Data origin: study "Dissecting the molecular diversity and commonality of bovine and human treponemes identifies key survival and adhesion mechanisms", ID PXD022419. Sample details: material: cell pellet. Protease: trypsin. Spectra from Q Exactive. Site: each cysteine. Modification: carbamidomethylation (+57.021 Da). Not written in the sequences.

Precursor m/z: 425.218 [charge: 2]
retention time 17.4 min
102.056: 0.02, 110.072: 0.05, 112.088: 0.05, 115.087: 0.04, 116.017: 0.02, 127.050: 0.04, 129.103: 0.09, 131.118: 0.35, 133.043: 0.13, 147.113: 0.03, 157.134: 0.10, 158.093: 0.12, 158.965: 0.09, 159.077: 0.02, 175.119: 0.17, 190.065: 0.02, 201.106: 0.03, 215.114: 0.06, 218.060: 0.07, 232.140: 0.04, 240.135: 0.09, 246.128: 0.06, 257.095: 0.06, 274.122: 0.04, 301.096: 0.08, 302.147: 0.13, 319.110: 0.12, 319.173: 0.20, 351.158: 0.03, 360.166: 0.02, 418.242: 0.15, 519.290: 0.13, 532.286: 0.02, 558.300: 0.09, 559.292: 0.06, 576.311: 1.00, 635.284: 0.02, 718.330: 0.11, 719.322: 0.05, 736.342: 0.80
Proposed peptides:
#1 ICGTVSGR [0.99]
Mods: only the fixed ones
Formula: C33H60N12O12S
Calculated mass: 848.4174 Da
Explained intensity: 75%
Cleavages seen: 7 of 7
Source protein: Flavin reductase like domain-containing protein (HMPREF9195_00691, A0AA87TFD9)
Residues: 97-104
Observed mass: 848.421 Da
Residues whose order the peaks leave open: none
What each peak is:
175.119: y1
232.140: y2
319.173: y3
418.242: y4
519.290: y5
576.311: y6
736.342: y7
274.122: b2
158.093: y1-NH3
215.114: y2-NH3
302.147: y3-NH3
558.300: y6-H2O
718.330: y7-H2O
246.128: a2
159.077: GT internal
190.065: CG-CO internal
218.060: CG internal
301.096: CGT-H2O internal
319.110: CGT internal
112.088: imm(R-NH3)
133.043: imm(C(cam))